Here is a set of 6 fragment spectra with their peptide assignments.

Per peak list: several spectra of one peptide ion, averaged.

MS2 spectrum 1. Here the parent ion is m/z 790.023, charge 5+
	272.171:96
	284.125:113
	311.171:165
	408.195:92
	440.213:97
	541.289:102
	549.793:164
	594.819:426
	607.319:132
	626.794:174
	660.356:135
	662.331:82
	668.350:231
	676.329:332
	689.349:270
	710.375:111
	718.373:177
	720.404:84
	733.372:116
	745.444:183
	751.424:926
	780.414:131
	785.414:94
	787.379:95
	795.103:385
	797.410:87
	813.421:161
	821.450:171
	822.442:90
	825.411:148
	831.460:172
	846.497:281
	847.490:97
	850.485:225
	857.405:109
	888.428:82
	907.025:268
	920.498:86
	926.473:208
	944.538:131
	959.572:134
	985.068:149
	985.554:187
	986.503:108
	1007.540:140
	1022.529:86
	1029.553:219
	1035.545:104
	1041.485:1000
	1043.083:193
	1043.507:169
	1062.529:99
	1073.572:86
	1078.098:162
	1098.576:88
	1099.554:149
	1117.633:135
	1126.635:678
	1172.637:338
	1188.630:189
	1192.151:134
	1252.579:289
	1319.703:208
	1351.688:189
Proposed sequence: DEVRPIDTDPNVLVMPADGVISQLGKIEEDKILQAK - probable, 90%
Modified residues: none
From protein: Phosphatidylserine decarboxylase proenzyme (psd, P0A8K1)
Order taken from the database: D1-I6, P10-N11, L13-V14, A17-D18, G19-V20, S22-I27, E29-K36
Fragment assignments: [(944.538, "y8"), (1073.572, "y9"), (850.485, "y15^2+"), (907.025, "y16^2+"), (985.068, "y18^2+"), (1078.098, "y20^2+"), (1126.635, "y21^2+"), (751.424, "y21^3+"), (1192.151, "y22^2+"), (795.103, "y22^3+"), (1007.540, "y28^3+"), (710.375, "b6"), (825.411, "b7"), (1041.485, "b9"), (1252.579, "b11"), (626.794, "b11^2+"), (676.329, "b12^2+"), (1117.633, "y21-H2O^2+"), (797.410, "a7"), (284.125, "internal PAD"), (311.171, "internal PNV"), (440.213, "internal PADGV"), (985.554, "y18^2+ iso1")]

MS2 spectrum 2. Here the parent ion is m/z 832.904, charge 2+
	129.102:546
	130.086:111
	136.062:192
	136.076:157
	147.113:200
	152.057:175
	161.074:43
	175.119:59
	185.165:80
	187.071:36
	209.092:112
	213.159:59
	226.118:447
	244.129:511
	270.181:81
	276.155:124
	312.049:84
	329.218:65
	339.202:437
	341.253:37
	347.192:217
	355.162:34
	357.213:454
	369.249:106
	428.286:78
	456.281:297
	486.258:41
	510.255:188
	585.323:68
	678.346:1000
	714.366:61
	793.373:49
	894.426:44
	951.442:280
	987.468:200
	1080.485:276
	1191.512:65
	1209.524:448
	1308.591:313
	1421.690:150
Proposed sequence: DKLVEEGTDPAYAEK - secure, 99%
Modified residues: none
From protein: Ketol-acid reductoisomerase (NADP(+)) (ilvC, P05793)
Order taken from the database: D1-K2, P10-A11
Fragment assignments: [(147.113, "y1"), (276.155, "y2"), (347.192, "y3"), (510.255, "y4"), (678.346, "y6"), (793.373, "y7"), (894.426, "y8"), (951.442, "y9"), (1080.485, "y10"), (1209.524, "y11"), (1308.591, "y12"), (1421.690, "y13"), (244.129, "b2"), (357.213, "b3"), (456.281, "b4"), (585.323, "b5"), (714.366, "b6"), (987.468, "b9"), (129.102, "y1-H2O"), (130.086, "y1-NH3"), (1191.512, "y11-H2O"), (226.118, "b2-H2O"), (339.202, "b3-H2O"), (329.218, "a3"), (428.286, "a4"), (185.165, "internal LV-CO"), (187.071, "internal EG"), (213.159, "internal LV"), (341.253, "internal KLV"), (136.076, "imm. Y")]

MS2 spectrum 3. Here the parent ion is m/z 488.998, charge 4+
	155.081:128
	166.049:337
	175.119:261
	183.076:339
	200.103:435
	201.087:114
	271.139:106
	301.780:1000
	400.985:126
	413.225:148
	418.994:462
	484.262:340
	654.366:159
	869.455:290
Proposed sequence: AQAAEEHPLHGGTGIAHTR - probable, 90%
Modified residues: none
From protein: Glutamine--fructose-6-phosphate aminotransferase [isomerizing] (glmS, P17169)
Order taken from the database: A1-Q2, A4-H10, G11-T13, G14-I15, H17-T18
Fragment assignments: [(175.119, "y1"), (413.225, "y3"), (484.262, "y4"), (654.366, "y6"), (869.455, "y9"), (200.103, "b2"), (271.139, "b3"), (183.076, "b2-NH3"), (201.087, "internal AE")]

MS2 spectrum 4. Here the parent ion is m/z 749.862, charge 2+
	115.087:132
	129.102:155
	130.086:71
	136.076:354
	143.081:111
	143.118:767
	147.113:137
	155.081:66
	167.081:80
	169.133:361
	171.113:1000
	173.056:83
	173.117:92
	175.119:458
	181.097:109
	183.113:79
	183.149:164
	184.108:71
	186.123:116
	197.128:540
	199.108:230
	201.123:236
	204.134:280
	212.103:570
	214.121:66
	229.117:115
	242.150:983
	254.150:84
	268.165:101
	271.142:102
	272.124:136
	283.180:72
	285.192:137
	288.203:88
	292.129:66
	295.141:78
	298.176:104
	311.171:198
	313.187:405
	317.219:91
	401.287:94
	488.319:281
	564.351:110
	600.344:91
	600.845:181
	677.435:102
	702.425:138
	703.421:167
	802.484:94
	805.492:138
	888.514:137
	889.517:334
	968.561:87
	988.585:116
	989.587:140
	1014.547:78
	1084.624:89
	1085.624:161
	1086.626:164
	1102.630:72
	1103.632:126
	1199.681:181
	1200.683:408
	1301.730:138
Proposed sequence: DGEDNYQLYLIR - probable, 90%
Modified residues: none
From protein: Sensor histidine kinase CpxA (cpxA, P0AE82)
Order taken from the database: D1-G2, E3-N5
Fragment assignments: [(175.119, "y1"), (288.203, "y2"), (401.287, "y3"), (564.351, "y4"), (677.435, "y5"), (805.492, "y6"), (968.561, "y7"), (173.056, "b2"), (136.076, "imm. Y")]

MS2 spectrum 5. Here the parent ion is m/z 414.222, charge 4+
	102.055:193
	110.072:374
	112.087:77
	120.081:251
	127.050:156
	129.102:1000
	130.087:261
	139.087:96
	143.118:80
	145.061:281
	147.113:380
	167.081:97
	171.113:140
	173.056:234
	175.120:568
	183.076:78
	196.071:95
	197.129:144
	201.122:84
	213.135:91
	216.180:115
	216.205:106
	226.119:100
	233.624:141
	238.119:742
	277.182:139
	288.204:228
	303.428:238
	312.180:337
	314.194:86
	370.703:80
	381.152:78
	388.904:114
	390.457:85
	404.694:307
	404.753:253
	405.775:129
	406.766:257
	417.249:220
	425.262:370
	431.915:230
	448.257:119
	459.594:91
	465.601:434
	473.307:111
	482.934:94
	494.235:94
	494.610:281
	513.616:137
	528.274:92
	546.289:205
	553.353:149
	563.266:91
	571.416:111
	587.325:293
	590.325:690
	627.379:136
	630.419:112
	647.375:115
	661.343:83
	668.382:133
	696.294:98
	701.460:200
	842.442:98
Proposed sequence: DGSTERINLDKIHR - secure, 99%
Modified residues: none
From protein: Ribonucleoside-diphosphate reductase 1 subunit alpha (nrdA, P00452)
Order taken from the database: R6-I7, N8-L9
Fragment assignments: [(175.120, "y1"), (312.180, "y2"), (425.262, "y3"), (213.135, "y3^2+"), (553.353, "y4"), (277.182, "y4^2+"), (668.382, "y5"), (448.257, "y7^2+"), (388.904, "y9^3+"), (647.375, "y10^2+"), (431.915, "y10^3+"), (465.601, "y11^3+"), (494.610, "y12^3+"), (513.616, "y13^3+"), (173.056, "b2"), (145.061, "a2"), (102.055, "imm. E"), (110.072, "imm. H"), (112.087, "imm. R-NH3")]

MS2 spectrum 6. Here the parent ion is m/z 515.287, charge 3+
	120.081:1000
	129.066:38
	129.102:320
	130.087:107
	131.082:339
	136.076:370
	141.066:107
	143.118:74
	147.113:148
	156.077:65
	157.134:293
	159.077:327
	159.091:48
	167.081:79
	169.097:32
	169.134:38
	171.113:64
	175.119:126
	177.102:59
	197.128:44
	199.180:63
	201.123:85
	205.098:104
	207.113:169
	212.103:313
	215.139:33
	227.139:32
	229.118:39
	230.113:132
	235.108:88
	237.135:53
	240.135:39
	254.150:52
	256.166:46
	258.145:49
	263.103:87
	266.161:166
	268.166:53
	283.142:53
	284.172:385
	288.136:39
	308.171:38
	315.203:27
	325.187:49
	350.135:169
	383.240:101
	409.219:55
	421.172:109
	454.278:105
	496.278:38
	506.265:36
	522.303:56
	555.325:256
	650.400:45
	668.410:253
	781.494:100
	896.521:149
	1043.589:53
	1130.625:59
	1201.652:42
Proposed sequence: ASALASFDILTAVHK - secure, 99%
Modified residues: none
From protein: GMP reductase (guaC, P60560)
Order taken from the database: A1-S2
Fragment assignments: [(147.113, "y1"), (284.172, "y2"), (383.240, "y3"), (454.278, "y4"), (555.325, "y5"), (668.410, "y6"), (781.494, "y7"), (896.521, "y8"), (1043.589, "y9"), (522.303, "y9^2+"), (1130.625, "y10"), (1201.652, "y11"), (159.077, "b2"), (230.113, "b3"), (129.102, "y1-H2O"), (130.087, "y1-NH3"), (266.161, "y2-H2O"), (650.400, "y6-H2O"), (141.066, "b2-H2O"), (212.103, "b3-H2O"), (325.187, "b4-H2O"), (131.082, "a2"), (143.118, "internal AV-CO"), (171.113, "internal AV"), (197.128, "internal LT-H2O"), (201.123, "internal DI-CO"), (207.113, "internal SF-CO"), (215.139, "internal LT"), (229.118, "internal DI"), (235.108, "internal SF"), (237.135, "internal VH"), (256.166, "internal ALA"), (263.103, "internal FD"), (308.171, "internal AVH"), (350.135, "internal SFD"), (409.219, "internal TAVH"), (421.172, "internal ASFD"), (120.081, "imm. F")]

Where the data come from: The sample is from Escherichia coli. Ion dissociation was performed by HCD.